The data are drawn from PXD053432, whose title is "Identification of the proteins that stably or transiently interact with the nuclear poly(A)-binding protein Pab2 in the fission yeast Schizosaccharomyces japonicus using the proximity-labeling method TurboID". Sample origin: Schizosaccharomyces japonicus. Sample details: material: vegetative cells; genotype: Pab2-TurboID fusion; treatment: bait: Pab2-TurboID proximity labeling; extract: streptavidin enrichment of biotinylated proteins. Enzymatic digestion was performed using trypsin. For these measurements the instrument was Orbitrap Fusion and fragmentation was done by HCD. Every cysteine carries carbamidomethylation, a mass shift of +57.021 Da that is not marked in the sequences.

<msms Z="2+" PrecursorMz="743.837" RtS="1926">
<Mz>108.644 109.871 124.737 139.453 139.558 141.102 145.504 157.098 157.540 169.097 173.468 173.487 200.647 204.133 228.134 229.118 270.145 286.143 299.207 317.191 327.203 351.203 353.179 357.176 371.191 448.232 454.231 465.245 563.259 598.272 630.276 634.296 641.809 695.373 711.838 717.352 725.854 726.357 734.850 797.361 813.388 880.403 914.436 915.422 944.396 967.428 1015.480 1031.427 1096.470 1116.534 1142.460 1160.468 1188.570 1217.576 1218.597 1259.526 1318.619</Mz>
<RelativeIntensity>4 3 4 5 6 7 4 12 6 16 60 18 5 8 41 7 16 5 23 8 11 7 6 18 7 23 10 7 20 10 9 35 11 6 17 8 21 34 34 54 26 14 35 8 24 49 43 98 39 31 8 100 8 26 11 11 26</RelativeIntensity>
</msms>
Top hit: VGAVESM[+15.9949]YADMAAR (99%)
PTMs: oxidation on M7
Monoisotopic mass: 1485.6592 Da
Matched intensity: 52%
Backbone bonds with an ion: 10 of 13
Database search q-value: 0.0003
Source protein: 60S ribosomal protein L20 (rpl20Aa, B6K219)
Observed mass: 1485.659 Da
Stretches of unproven order: V1-G2, A12-R14
Peak annotations: {"157.10": "b2", "228.13": "b3", "299.21": "a4", "317.19": "y3", "327.20": "b4", "357.18": "internal GAVE", "448.23": "y4", "563.26": "y5", "598.27": "y11-CH4SO²⁺", "630.28": "y11²⁺", "634.30": "y6", "711.84": "prec-CH4SO²⁺", "797.36": "y7", "944.40": "y8", "967.43": "y9-CH4SO", "1031.43": "y9", "1096.47": "y10-CH4SO", "1142.46": "y10-H2O", "1160.47": "y10", "1259.53": "y11"}